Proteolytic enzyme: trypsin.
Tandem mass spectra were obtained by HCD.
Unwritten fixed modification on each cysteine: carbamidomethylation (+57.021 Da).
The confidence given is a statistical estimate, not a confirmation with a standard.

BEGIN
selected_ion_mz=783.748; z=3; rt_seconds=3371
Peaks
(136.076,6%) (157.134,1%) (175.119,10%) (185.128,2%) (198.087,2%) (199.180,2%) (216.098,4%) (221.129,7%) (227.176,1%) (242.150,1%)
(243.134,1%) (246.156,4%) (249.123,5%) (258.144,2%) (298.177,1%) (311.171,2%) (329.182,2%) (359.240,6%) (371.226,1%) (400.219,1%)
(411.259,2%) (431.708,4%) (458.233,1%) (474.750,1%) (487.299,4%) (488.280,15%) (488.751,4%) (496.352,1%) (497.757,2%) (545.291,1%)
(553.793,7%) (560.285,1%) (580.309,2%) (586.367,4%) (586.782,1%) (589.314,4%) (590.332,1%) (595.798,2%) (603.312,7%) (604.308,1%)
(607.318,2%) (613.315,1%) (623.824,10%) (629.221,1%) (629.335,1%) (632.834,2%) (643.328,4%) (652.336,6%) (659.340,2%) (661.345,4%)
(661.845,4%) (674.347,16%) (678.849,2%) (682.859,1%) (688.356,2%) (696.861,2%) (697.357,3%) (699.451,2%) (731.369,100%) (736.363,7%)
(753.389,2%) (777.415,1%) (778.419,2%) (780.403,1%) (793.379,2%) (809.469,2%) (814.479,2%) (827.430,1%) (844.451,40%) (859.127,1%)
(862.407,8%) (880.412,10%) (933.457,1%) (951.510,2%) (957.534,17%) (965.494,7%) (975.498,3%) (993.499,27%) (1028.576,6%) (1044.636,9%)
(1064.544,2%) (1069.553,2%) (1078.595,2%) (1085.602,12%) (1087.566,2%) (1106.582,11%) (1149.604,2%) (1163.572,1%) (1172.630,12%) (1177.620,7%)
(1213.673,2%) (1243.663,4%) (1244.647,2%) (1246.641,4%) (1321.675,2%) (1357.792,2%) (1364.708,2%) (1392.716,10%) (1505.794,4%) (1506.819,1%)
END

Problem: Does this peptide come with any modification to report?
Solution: No.

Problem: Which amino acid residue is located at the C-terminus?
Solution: R, arginine.

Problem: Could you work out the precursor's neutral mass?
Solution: M = (m/z − 1.00728) × 3 = 2348.222 Da.

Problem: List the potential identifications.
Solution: SRSYLEGSLLASGALLGADELAR, probability 0.90

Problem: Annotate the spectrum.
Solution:
imm Y 136.076
internal LA-CO 157.134
y1 175.119
internal LA 185.128
internal ASG-H2O 198.087
internal LL-CO 199.180
internal ASG 216.098
internal LL 227.176
internal GAL 242.150
internal LE 243.134
y2 246.156
internal GSL 258.144
internal LASG 329.182
y3 359.240
internal GSLL 371.226
b8-H2O²⁺ 431.708
y4 488.280
b10²⁺ 553.793
b11-H2O²⁺ 580.309
b11²⁺ 589.314
y5 603.312
b5 607.318
b12-H2O²⁺ 623.824
b12²⁺ 632.834
b13-H2O²⁺ 652.336
b13²⁺ 661.345
b13²⁺ iso1 661.845
y6 674.347
b14²⁺ 696.861
b14²⁺ iso1 697.357
y7 731.369
b6 736.363
b7 793.379
y8-NH3 827.430
y8 844.451
b8-H2O 862.407
b8 880.412
y9 957.534
b9-H2O 975.498
b9 993.499
y10 1028.576
a10 1078.595
y11 1085.602
b10 1106.582
y12 1172.630
b11 1177.620
y13 1243.663
b12-H2O 1246.641
b13 1321.675
a14 1364.708
b14 1392.716
b15 1505.794

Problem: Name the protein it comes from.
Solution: Phosphatidylinositol polyphosphate 5-phosphatase type IV (INPP5E, Q9NRR6), residues 270 to 292.

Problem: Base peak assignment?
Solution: For m/z 731.369, the assignment is y7: the last 7 residues (GADELAR), charge 1+.

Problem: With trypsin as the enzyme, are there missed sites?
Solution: 1 found, after R2.